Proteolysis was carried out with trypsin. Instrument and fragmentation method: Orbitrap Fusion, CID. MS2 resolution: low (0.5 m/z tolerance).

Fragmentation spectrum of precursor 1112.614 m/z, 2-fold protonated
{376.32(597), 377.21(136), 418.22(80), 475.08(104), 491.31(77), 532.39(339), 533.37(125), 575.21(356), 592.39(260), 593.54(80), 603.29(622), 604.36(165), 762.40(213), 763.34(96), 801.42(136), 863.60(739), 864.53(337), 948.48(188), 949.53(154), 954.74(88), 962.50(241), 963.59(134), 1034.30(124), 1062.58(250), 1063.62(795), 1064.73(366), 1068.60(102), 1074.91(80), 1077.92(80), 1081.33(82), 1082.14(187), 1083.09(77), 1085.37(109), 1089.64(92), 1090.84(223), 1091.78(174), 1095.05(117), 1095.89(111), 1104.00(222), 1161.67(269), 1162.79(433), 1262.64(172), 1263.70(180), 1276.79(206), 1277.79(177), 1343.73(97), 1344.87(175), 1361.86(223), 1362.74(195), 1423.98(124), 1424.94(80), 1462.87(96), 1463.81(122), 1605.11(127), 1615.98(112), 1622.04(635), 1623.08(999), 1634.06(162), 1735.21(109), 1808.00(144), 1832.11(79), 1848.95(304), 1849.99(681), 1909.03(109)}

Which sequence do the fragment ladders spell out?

With a charge of 2+, the precursor at m/z 1112.614 amounts to 2223.213 Da as a neutral molecule.

y ladder, starting at 19.018 for water plus a proton, read from the C-terminus:
y1 376.32: +357.30 = K(+229.16)
y2 491.31: +114.99 = D
y3 592.39: +101.08 = T
y ion 762.40: +170.01 = a gap, perhaps A + V, or G + L/I
y ion 863.60: +101.20 = T
y ion 962.50: +98.90 = V
y ion 1063.62: +101.12 = T
y ion 1162.79: +99.17 = V
y ion 1276.79: +114.00 = N
y ion 1423.98: +147.19 = F
y ion 1622.04: +198.06 = a gap, perhaps P + T, or V + V
Taking the last y ion from MH+ leaves 602.18 = an unresolved gap

For the b series, read from the N-terminus and start from a proton (1.007):
b2 418.22: +417.21 = a gap, perhaps G + M, or S + T, after taking off the terminal +229.16
b3 475.08: +56.86 = G
b4 532.39: +57.31 = G
b5 603.29: +70.90 = A
b7 801.42: +198.13 = a gap, perhaps P + T, or V + V
b8 948.48: +147.06 = F
b9 1062.58: +114.10 = N
b10 1161.67: +99.09 = V
b11 1262.64: +100.97 = T
b12 1361.86: +99.22 = V
b13 1462.87: +101.01 = T
b ion 1848.95: +386.08 = an unresolved gap
Subtracting water and the last b ion from MH+: 357.26 = K(+229.16)

The steps fix (417.21 Da)GGA(198.13 Da)FNVTVT(170.01 Da)TDK(+229.16), where a mass stands for residues that they leave open.

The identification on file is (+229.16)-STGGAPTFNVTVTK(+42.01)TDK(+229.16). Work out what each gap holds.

(+229.16)-ST weighs 417.243, for the gap of 417.21.
PT weighs 198.100, for the gap of 198.13.
K(+42.01) weighs 170.106, for the gap of 170.01.
Its calculated mass is 2223.215 Da, and the precursor gives 2223.213.

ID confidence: very high, 99%
Interpreted peaks:
y1 376.32
y2 491.31
y3 592.39
y4 762.40
y5 863.60
y6 962.50
y7 1063.62
y8 1162.79
y9 1276.79
y10 1423.98
y12 1622.04
y16^2 954.74
b2 418.22
b3 475.08
b4 532.39
b5 603.29
b7 801.42
b8 948.48
b9 1062.58
b10 1161.67
b11 1262.64
b12 1361.86
b13 1462.87
b16 1848.95
b12-H2O 1343.73
b12-NH3 1344.87
b14-NH3 1615.98
b16-NH3 1832.11
y1+i 377.21
b4+i 533.37
y3+i 593.54
b5+i 604.36
y4+i 763.34
y5+i 864.53
y6+i 963.59
y7+i 1064.73
y9+i 1277.79
b12+i 1362.74
y10+i 1424.94